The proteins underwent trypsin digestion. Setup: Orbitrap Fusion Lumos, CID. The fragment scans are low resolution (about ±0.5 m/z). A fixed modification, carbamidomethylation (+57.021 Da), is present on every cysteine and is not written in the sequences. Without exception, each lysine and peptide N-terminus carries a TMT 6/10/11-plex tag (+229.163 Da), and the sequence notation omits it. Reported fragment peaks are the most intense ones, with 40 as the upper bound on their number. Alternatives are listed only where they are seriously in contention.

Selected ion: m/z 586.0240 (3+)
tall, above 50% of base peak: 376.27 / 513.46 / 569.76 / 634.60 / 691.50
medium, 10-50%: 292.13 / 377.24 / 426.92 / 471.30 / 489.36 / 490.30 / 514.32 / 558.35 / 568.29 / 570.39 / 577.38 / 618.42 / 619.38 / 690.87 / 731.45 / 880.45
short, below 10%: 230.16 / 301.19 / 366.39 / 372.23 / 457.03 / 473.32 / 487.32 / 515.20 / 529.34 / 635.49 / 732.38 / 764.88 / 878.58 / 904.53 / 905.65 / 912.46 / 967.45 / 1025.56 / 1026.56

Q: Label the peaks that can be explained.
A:
376.27 → y1 +K
489.36 → y2 +I
618.42 → y3 +E
731.45 → y4 +I
366.39 → y4^2+
912.46 → b7
457.03 → b7^2+
1025.56 → b8 +I
513.46 → b8^2+
569.76 → b9^2+ +I
634.60 → b10^2+ +E
690.87 → b11^2+ +I
471.30 → y2-H2O or y6-H2O^2+
377.24 → y1 M+1
490.30 → y2 M+1
619.38 → y3 M+1
732.38 → y4 M+1
1026.56 → b8 M+1

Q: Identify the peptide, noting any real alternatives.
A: NVAPVSDIIEIK
Match confidence: high, 99%

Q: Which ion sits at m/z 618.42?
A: Ion y3 is the peak at m/z 618.42: the last 3 residues (EIK), charge 1+.

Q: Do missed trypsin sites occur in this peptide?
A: Zero.

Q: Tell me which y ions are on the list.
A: y1, y2, y3 and y4.